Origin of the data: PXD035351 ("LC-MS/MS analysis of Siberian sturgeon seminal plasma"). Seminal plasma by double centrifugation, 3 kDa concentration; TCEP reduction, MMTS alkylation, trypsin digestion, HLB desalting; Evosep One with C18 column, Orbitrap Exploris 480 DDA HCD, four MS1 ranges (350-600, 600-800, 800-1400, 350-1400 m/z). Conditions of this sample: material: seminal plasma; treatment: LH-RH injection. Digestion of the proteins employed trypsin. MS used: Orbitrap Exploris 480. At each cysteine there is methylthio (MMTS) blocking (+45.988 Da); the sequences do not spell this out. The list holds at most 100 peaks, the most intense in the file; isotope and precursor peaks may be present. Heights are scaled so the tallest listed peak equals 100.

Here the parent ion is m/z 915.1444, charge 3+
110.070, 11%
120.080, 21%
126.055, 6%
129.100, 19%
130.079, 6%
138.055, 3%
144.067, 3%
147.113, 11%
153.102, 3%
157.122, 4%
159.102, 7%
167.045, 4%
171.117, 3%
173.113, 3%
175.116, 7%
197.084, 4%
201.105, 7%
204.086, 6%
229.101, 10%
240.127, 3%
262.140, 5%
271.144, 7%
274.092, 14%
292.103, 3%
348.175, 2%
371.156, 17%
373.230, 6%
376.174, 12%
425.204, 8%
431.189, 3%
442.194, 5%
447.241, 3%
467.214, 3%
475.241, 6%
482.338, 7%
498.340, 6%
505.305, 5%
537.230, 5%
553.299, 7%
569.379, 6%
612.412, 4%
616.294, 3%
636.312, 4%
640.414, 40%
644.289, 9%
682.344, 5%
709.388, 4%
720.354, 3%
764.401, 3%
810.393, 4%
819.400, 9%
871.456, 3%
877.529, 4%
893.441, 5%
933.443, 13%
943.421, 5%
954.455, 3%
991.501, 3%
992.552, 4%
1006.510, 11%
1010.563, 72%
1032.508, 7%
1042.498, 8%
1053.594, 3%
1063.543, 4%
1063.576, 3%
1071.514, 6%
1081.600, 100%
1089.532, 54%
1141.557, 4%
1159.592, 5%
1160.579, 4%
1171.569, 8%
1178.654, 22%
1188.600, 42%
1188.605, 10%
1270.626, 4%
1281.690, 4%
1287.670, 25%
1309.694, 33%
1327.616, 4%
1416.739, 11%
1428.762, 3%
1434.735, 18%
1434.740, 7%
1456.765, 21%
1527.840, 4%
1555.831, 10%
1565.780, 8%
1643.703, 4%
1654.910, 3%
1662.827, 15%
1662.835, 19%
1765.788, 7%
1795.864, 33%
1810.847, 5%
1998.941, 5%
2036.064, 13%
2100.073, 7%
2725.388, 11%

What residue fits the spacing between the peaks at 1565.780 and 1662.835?
The separation is 97.055, consistent with proline (P) at residue mass 97.053.

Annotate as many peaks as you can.
y1 +K: 147.113
y2 +D: 262.140
y3 +Y: 425.204
y4 +K: 553.299
y5 +E: 682.344
y6 +H: 819.400
y7 +N: 933.443
y8 +V: 1032.508
y9 +G: 1089.532
y10 +V: 1188.600
y11 +V: 1287.670
y12 +F: 1434.740
y13 +M: 1565.780
y14 +P: 1662.835
b5: 569.379
b6 +A: 640.414
b10: 1010.563
b11 +A: 1081.600
b12 +P: 1178.654
b13 +M: 1309.694
b14 +F: 1456.765
b15 +V: 1555.831
b16 +V: 1654.910
y9-18: 1071.514
y10-17: 1171.569
y12-18: 1416.739
b2-17^2: 120.080
b9-18: 877.529
b10-18: 992.552
a14: 1428.762
a15: 1527.840
internal PM-28: 201.105
internal PM: 229.101
internal PSAD: 371.156
internal PSADA: 442.194
internal PMFV: 475.241
imm(H): 110.070

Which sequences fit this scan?
RVIISAPSADAPMFVVGVNHEKYDK
Reliability: firm

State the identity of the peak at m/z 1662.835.
Ion: y14. m/z: 1662.835. Corresponds to the last 14 residues (PMFVVGVNHEKYDK), charge 1+.

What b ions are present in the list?
b5, b6, b10, b11, b12, b13, b14, b15 and b16.